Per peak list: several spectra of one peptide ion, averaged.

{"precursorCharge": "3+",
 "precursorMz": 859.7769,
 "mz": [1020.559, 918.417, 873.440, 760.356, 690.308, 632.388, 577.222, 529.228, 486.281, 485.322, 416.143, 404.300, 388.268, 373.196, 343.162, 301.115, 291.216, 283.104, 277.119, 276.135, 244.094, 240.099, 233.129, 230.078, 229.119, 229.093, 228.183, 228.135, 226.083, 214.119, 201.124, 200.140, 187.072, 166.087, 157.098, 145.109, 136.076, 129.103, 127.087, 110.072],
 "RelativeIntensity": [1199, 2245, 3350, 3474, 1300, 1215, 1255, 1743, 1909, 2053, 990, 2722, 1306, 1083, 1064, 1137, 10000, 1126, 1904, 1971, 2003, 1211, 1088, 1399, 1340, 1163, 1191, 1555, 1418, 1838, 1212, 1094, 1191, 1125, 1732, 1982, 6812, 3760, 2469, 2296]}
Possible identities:
#1 (itraq4)-NNIC(cam)NLFLYNFPYQNNIK(itraq4) | 90%
Mods: an iTRAQ 4-plex tag on the N-terminus, carbamidomethylation on C4 and an iTRAQ 4-plex tag on K18 | Intensity explained: 42% | Order not shown by the fragments: N1-N2, C4-N5, F7-F11, P12-Q14
Annotation:
291.216  y1
404.300  y2
632.388  y4
1020.559  y7
373.196  b2
486.281  b3
760.356  b5
873.440  b6
136.076  immonium Y
145.109  cleaved tag

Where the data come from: The sample comes from Plasmodium falciparum. Tandem mass spectra were obtained by HCD.